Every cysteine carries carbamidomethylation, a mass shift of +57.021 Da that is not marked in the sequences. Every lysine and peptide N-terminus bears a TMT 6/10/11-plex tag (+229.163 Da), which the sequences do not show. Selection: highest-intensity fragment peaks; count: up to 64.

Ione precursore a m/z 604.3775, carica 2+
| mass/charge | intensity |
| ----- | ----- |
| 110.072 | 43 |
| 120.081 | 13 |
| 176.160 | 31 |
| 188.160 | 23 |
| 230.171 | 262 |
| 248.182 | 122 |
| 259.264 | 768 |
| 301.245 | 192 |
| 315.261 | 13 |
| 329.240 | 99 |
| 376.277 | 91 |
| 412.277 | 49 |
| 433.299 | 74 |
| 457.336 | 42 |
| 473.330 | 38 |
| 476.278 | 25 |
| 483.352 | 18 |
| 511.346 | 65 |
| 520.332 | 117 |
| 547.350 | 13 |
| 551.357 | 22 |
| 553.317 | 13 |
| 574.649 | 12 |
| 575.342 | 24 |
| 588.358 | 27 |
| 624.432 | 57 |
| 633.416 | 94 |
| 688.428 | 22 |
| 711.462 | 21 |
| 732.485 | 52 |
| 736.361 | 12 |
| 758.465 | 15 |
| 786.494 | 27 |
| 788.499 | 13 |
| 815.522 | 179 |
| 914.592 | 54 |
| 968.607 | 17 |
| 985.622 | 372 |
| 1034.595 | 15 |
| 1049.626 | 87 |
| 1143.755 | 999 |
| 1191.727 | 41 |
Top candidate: VM[Oxidation]VISGK
Probability: 0.99
Competing matches: n/a
Modifications: oxidation on M2; Elemental formula: C48[13C]8H100N10[15N]2O14S; Calculated monoisotopic mass: 1206.7412 Da; Error: -0.6 ppm; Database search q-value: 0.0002; Protein: Large ribosomal subunit protein uL24 (rplX, P0CI78); Organism: Bacillus subtilis; Observed mass: 1206.740 Da; Order taken from the database: none
Peak labels: whole tag 230.17; a1 301.25; b1 329.24; y1 376.28; b2-CH4SO 412.28; y2 433.30; b2 476.28; b3-CH4SO 511.35; y3 520.33; a3 547.35; b3 575.34; b4-CH4SO 624.43; y4 633.42; b4 688.43; b5-CH4SO 711.46; y5 732.49; y6-CH4SO 815.52

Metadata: Derived from Bacillus subtilis PY79. Recorded for this sample: strain: PY79; material: mature spores; extract: high pH reversed-phase peptide fraction; fraction: 7. Protein cleavage by trypsin. MS used: Orbitrap Fusion.